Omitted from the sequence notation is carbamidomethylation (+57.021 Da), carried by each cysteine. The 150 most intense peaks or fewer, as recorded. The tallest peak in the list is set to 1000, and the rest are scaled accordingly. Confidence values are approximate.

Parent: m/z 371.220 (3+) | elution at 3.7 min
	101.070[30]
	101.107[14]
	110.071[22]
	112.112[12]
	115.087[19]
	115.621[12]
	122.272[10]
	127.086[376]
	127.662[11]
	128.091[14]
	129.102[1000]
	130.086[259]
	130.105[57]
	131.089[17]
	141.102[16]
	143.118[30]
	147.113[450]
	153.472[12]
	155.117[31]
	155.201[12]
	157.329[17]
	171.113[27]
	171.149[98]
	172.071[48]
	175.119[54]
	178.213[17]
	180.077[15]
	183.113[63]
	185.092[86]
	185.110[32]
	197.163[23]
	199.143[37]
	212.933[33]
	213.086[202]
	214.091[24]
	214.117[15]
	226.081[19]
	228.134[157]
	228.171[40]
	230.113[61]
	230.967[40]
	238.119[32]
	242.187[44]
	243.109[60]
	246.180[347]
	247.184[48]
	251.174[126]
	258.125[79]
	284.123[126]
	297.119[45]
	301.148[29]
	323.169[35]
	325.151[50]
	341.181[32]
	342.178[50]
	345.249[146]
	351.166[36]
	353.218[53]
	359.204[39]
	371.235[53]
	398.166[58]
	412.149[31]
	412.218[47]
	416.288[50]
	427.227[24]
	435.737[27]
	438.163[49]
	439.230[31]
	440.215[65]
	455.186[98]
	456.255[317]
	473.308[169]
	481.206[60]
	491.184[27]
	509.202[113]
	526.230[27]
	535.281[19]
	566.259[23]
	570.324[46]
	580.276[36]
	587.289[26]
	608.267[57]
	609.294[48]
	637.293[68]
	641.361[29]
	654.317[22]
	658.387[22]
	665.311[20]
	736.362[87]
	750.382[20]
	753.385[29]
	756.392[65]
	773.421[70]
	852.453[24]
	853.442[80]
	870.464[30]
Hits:
1. IKPDANGAVVK: very strong
Modifications: none; Formula: C49H86N14O15; Bonds covered: 8 of 10; Stretches of unproven order: I1-K2, A5-N6
Annotated peaks:
* 129.102 = y1-H2O
* 147.113 = y1
* 246.180 = y2
* 130.086 = y1-NH3
* 473.308 = y5
* 228.134 = internal-GAV
* 345.249 = y3
* 284.123 = internal-PDA
* 455.186 = internal-PDANG
* 853.442 = y9-NH3
* 773.421 = y8
* 756.392 = y8-NH3
* 243.109 = internal-ANG
* 398.166 = internal-PDAN
* 130.105 = y1-H2O 13C
* 416.288 = y4
* 342.178 = internal-NGAV
* 247.184 = y2 13C
* 412.218 = internal-KPDA
* 570.324 = y6-NH3
* 242.187 = b2
* 228.171 = y2-H2O
* 341.181 = internal-KPD
* 870.464 = y9
* 641.361 = y7-NH3
* 435.737 = y9++
* 427.227 = y9-NH3++
* 852.453 = y9-H2O
* 658.387 = y7
* 750.382 = b8-NH3
* 131.089 = y1-NH3 13C
* 101.107 = imm(K)

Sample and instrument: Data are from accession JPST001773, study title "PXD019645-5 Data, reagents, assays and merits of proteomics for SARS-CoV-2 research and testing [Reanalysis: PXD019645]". Cell lysate digested and fractionated offline (about 48 fractions); fractions analysed by LC-MS/MS on an Orbitrap Fusion Lumos, processed with MaxQuant. Proteins were subjected to digestion with trypsin. Spectrometer: Orbitrap Fusion Lumos.